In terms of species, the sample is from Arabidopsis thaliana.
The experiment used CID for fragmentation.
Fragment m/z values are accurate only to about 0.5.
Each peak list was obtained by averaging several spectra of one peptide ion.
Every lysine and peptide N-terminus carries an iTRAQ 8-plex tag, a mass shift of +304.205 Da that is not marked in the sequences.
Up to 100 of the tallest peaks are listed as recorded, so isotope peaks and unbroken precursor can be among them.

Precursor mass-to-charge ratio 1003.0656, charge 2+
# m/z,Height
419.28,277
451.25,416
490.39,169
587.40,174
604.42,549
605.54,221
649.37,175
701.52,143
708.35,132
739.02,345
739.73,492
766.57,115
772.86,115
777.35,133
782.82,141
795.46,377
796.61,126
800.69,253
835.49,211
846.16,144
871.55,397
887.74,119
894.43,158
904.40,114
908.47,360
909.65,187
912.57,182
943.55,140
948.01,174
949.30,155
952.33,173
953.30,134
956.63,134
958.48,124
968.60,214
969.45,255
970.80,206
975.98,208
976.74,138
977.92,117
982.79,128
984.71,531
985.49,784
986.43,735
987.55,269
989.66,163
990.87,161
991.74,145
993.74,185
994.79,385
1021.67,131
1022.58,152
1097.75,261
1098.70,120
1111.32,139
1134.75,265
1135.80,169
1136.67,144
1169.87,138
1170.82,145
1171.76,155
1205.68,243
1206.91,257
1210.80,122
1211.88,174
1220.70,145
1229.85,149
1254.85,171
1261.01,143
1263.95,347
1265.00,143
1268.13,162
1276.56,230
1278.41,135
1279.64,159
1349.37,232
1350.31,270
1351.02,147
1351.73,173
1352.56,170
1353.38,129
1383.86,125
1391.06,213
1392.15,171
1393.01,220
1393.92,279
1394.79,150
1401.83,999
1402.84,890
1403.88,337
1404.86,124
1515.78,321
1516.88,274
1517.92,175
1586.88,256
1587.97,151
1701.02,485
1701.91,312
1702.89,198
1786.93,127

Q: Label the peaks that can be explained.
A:
708.35: y6
795.46: y7
908.47: y8
1021.67: y9
1134.75: y10
1205.68: y11
1401.83: y13
1515.78: y14
490.39: b2
604.42: b3
871.55: b6
984.71: b7
1097.75: b8
1210.80: b9
1383.86: y13-H2O
587.40: b3-NH3
956.63: a7
419.28: y3 or b1
701.52: b4 or y13(2+)
1586.88: y15 or b13
605.54: b3+i
796.61: y7+i
909.65: y8+i
1098.70: b8+i
1135.80: y10+i
1402.84: y13+i
1516.88: y14+i

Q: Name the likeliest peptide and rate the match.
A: NANPVALLLSSAMMLR
Confidence: near certain, 99%

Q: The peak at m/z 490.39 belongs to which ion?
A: The ion b2 accounts for m/z 490.39: the first 2 residues (NA), charge 1+.

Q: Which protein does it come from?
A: Isocitrate dehydrogenase [NAD] regulatory subunit 2, mitochondrial (IDH2, P93032), residues 305 to 320.

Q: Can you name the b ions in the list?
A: b2, b3, b6, b7, b8 and b9.